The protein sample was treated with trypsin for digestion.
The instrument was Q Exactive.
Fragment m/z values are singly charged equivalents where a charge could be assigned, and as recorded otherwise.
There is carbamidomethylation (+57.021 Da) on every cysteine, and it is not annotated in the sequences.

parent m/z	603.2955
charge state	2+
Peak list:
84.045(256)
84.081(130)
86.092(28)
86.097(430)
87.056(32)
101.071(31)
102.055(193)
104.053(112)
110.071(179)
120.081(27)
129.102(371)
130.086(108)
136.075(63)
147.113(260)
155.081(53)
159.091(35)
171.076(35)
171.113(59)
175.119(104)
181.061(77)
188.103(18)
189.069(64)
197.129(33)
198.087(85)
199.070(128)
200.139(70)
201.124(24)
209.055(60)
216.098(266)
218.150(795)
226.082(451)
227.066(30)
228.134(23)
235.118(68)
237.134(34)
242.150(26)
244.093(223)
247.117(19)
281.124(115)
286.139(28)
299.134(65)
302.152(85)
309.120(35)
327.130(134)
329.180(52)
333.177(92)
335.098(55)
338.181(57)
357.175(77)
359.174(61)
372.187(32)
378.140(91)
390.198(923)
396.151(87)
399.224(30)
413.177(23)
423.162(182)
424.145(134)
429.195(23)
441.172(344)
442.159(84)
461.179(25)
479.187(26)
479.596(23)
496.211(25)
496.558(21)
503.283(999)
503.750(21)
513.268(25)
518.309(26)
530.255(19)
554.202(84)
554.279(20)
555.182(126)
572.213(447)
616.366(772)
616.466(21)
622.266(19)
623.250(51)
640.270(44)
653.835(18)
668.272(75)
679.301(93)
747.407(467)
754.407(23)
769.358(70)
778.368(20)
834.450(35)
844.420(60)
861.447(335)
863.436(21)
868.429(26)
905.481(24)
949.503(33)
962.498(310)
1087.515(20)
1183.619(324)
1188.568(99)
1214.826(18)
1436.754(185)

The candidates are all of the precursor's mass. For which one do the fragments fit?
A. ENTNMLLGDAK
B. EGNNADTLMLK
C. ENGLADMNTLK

A, namely ENTNMLLGDAK. Matched ions (b and y): 10 for A, 2 for B and 4 for C.

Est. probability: 99%
Annotation: 503.283 [y5]; 390.198 [y4]; 218.150 [y2]; 616.366 [y6]; 747.407 [y7]; 226.082 [b2-H2O]; 572.213 [b5-H2O]; 86.097 [immonium L/I]; 129.102 [y1-H2O]; 441.172 [b4-H2O]; 861.447 [y8]; 962.498 [y9]; 216.098 [a2]; 147.113 [y1]; 84.045 [immonium E-H2O]; 244.093 [b2]; 102.055 [a1]; 327.130 [b3-H2O]; 84.081 [immonium K-NH3]; 104.053 [immonium M]; 130.086 [y1-NH3]; 333.177 [y3]; 442.159 [b4-NH3]; 357.175 [internal LGDA]; 200.139 [y2-H2O]; 359.174 [internal NML]; 844.420 [y8-NH3]; 171.113 [internal LG]; 372.187 [y4-H2O]; 87.056 [immonium N]; 399.224 [internal LLGD]; 227.066 [b2-NH3]; 286.139 [internal LGD]; 461.179 [internal NTNM]; 201.124 [y2-NH3]